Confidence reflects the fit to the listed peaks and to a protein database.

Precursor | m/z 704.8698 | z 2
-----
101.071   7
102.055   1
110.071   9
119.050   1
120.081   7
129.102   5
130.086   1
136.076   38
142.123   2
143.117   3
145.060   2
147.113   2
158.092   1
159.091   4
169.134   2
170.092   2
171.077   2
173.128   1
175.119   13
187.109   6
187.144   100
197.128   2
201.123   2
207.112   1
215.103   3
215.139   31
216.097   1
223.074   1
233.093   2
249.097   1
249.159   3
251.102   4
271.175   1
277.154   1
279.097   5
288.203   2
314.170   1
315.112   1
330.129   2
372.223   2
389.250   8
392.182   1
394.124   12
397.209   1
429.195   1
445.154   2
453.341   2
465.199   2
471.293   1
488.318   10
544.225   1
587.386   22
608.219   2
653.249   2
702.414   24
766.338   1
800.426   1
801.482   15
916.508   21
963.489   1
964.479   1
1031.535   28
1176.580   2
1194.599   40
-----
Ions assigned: 175.119: y1, 288.203: y2, 389.250: y3, 488.318: y4, 587.386: y5, 702.414: y6, 801.482: y7, 916.508: y8, 1031.535: y9, 1194.599: y10, 215.139: b2, 158.092: y1-NH3, 271.175: y2-NH3, 372.223: y3-NH3, 471.293: y4-NH3, 1176.580: y10-H2O, 197.128: b2-H2O, 187.144: a2, 173.128: internal VT-CO, 187.109: internal DV-CO, 201.123: internal VT, 215.103: internal DV, 249.159: internal LY-CO, 251.102: internal YD-CO, 277.154: internal LY, 279.097: internal YD, 314.170: internal VDV, 330.129: internal DDV, 392.182: internal LYD, 394.124: internal YDD, 429.195: internal DVDV, 445.154: internal DDVD, 136.076: imm Y
First choice: TLYDDVDVVTIR
Match confidence: secure
Modified residues: none; Formula: C62H101N15O22; Monoisotopic mass: 1407.7246 Da; Bonds covered: 10 of 11; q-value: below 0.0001; Organism: Drosophila melanogaster; Observed mass: 1407.725 Da; Order taken from the database: T1-L2

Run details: Taxonomy: Drosophila melanogaster. The proteins had been digested by trypsin. Instrument: Q Exactive (fragmentation by HCD).